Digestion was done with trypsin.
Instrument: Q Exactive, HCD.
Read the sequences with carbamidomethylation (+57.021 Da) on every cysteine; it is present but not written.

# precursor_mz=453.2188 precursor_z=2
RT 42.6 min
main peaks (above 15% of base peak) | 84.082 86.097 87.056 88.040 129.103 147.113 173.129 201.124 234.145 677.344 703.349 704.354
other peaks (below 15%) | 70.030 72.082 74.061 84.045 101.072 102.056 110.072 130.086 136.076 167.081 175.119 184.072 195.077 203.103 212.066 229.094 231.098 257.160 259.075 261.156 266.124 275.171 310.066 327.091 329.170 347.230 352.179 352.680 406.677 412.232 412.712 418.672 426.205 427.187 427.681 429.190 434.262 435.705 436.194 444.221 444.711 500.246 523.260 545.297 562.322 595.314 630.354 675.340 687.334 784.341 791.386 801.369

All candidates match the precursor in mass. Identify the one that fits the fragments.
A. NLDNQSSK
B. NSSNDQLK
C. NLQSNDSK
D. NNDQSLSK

D

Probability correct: 99%
Marked peaks: Imm-Q-NH3 at 84.05, Imm-K-NH3 at 84.08, Imm-L/I at 86.10, a1 at 87.06, Imm-D at 88.04, Imm-Q at 101.07, y1-H2O at 129.10, y1-NH3 at 130.09, y1 at 147.11, b2-NH3 at 212.07, b2 at 229.09, y2 at 234.15, b3-NH3 at 327.09, y3 at 347.23, y4 at 434.26, prec-NH3++ at 444.71, y5-NH3 at 545.30, y5 at 562.32, y6 at 677.34, y7 at 791.39